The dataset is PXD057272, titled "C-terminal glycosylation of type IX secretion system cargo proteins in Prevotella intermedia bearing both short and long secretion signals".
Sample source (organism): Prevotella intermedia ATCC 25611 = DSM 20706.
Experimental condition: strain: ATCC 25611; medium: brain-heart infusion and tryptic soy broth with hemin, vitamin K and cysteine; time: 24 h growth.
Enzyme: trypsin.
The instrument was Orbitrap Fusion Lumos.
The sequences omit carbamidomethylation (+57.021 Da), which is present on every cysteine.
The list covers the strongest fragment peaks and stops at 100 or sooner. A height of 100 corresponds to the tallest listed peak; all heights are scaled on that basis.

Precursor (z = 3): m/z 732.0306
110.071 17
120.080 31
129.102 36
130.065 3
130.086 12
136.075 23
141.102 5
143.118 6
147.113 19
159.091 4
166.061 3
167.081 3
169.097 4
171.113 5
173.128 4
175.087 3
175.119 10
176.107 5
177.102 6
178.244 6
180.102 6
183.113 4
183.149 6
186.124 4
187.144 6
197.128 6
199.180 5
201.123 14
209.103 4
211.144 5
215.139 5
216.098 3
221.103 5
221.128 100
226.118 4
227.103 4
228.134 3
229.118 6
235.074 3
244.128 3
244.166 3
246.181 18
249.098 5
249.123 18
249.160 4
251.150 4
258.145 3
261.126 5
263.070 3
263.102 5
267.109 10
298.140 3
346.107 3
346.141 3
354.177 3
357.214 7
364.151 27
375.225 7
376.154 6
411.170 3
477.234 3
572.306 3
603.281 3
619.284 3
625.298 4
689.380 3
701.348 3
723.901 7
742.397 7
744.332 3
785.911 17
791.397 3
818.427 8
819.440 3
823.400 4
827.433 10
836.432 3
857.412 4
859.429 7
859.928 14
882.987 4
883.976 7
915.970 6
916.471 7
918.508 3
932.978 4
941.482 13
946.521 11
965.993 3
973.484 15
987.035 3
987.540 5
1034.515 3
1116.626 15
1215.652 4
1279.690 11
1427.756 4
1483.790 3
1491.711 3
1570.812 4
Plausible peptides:
- TFDLM(ox)SGFYGIKENTVEVK: 99%
Elemental formula: C99H152N22O32S
Bonds covered: 13 of 18
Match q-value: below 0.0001
Assignments:
147.113 → y1
246.181 → y2
375.225 → y3
689.380 → y6
818.427 → y7
946.521 → y8
1116.626 → y10
1279.690 → y11
1483.790 → y13
742.397 → y13^2+
1570.812 → y14
785.911 → y14^2+
859.429 → y15^2+
915.970 → y16^2+
973.484 → y17^2+
249.123 → b2
364.151 → b3
477.234 → b4
129.102 → y1-H2O
130.086 → y1-NH3
357.214 → y3-H2O
827.433 → y15-CH4SO^2+
883.976 → y16-CH4SO^2+
941.482 → y17-CH4SO^2+
346.141 → b3-H2O
221.128 → a2
143.118 → internal GI-CO
171.113 → internal GI
173.128 → internal TV-CO
183.113 → internal TV-H2O
201.123 → internal TV
216.098 → internal NT
229.118 → internal DL
235.074 → internal M(ox)S
258.145 → internal KE
261.126 → internal LM(ox)
263.102 → internal FD
376.154 → internal DLM(ox)
120.080 → imm(F)
136.075 → imm(Y)
916.471 → y16^2+ iso1